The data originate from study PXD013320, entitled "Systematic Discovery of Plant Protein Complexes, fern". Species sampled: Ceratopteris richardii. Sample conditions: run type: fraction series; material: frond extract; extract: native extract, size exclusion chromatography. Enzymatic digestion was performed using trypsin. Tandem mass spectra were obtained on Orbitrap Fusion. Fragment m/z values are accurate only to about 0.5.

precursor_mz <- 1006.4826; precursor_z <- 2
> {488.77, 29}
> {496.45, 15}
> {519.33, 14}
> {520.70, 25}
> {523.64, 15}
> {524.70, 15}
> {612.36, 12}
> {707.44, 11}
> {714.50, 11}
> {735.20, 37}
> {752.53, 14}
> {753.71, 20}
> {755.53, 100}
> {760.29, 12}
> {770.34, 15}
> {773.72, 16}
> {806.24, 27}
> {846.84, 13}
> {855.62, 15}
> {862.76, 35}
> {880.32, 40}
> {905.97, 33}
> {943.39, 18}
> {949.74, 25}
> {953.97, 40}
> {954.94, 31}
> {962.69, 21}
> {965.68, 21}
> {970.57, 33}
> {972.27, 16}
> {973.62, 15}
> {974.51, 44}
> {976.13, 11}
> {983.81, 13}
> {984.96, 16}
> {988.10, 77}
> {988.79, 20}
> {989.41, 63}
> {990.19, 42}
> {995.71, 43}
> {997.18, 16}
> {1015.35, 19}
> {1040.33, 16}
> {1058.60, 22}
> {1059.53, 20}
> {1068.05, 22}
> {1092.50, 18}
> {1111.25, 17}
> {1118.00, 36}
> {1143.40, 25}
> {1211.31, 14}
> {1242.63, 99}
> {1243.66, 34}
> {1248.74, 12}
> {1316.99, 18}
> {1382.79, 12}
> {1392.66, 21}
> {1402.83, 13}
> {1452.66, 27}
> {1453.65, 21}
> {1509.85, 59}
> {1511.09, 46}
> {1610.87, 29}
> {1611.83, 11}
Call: SNSLTGPLPSSFGM[Oxidation]MSNLR
Posterior probability: 0.75
Also possible: SNSLTGPLPSSFGMM[Oxidation]SNLR, 0.20
Localization is not certain.
From protein: Leucine-rich repeat-containing N-terminal plant-type domain-containing protein (KP509_11G003400, A0A8T2TPR9); Organism: Ceratopteris richardii; Observed mass: 2010.951 Da
Fragment matches (top candidate):
- y9, 1058.60
- y11, 1242.63
- y13, 1452.66
- y14, 1509.85
- y14++, 755.53
- y15, 1610.87
- y15++, 806.24
- y16++, 862.76
- y17++, 905.97
- b14, 1392.66
- b8-H2O, 752.53
- y11 isotope, 1243.66
- y13 isotope, 1453.65
- y15 isotope, 1611.83